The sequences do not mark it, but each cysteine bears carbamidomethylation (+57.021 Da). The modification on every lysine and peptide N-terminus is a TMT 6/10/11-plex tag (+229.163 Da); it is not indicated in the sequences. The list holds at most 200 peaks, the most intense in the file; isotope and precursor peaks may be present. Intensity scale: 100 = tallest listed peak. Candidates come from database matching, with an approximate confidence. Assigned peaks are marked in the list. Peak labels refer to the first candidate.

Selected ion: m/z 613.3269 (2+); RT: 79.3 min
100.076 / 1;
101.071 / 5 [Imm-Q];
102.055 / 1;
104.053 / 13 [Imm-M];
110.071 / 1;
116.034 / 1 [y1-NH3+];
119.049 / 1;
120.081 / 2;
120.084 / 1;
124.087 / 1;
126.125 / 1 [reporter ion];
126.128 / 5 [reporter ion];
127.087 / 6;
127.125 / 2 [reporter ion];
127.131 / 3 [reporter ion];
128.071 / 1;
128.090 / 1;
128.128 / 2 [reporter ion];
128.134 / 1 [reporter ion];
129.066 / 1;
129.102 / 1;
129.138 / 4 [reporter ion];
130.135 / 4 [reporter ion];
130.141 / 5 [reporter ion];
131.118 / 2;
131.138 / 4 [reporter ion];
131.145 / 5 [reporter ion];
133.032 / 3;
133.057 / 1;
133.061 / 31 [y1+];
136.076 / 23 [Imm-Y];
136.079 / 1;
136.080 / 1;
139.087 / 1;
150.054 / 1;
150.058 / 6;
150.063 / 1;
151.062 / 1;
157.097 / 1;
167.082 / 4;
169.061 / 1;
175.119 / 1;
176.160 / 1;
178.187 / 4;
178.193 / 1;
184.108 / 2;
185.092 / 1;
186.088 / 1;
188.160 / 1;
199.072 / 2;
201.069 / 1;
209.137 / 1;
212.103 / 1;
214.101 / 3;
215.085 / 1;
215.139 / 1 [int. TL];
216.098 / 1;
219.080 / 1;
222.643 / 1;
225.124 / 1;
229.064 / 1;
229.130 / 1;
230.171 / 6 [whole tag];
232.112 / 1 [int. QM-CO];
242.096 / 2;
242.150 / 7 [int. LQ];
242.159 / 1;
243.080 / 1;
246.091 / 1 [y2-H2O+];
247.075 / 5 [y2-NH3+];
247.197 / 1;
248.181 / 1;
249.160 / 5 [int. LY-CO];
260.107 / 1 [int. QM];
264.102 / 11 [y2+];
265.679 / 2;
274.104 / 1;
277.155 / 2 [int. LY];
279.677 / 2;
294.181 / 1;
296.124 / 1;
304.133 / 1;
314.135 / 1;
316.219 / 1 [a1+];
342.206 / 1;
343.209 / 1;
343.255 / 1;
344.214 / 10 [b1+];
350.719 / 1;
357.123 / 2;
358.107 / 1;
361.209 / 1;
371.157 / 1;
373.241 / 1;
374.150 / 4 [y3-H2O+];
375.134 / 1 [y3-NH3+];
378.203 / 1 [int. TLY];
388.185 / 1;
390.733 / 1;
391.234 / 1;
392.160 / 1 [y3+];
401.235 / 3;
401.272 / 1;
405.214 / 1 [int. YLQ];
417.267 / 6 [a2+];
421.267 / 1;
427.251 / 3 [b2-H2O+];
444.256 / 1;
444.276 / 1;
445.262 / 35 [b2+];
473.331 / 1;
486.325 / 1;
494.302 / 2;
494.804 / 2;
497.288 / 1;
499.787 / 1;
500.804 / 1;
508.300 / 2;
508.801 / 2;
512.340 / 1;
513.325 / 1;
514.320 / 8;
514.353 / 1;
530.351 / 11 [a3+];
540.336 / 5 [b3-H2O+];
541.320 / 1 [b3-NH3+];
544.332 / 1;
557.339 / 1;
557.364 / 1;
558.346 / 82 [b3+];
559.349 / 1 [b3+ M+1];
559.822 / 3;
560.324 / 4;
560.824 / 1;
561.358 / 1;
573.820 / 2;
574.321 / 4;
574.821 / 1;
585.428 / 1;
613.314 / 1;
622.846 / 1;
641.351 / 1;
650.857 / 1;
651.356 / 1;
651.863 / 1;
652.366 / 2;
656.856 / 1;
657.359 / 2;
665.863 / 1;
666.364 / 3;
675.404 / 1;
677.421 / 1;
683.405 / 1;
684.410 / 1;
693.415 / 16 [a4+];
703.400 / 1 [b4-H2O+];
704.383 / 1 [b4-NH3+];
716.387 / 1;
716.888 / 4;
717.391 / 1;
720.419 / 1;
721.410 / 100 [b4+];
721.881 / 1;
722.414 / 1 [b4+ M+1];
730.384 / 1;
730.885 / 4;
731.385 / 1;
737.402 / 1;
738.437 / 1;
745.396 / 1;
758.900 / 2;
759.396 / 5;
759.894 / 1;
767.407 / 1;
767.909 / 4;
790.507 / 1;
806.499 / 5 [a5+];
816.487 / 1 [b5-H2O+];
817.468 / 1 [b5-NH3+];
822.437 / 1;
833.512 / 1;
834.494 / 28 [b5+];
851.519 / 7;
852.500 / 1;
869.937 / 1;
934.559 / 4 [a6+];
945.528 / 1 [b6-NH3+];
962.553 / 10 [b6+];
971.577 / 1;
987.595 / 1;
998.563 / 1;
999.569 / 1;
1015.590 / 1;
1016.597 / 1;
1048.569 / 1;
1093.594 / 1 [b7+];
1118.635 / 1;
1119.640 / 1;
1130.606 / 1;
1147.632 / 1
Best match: NTLYLQMN
Certainty: high, 99%
Modifications: only the fixed ones | Explained intensity: 73% | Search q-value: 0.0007 | Precursor neutral mass: 1224.639 Da | Termini: one end was not made by the enzyme

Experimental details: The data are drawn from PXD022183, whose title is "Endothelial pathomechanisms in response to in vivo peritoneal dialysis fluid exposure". The sample originates from Homo sapiens. Proteins were digested with trypsin. How were the spectra acquired? On Q Exactive, using HCD.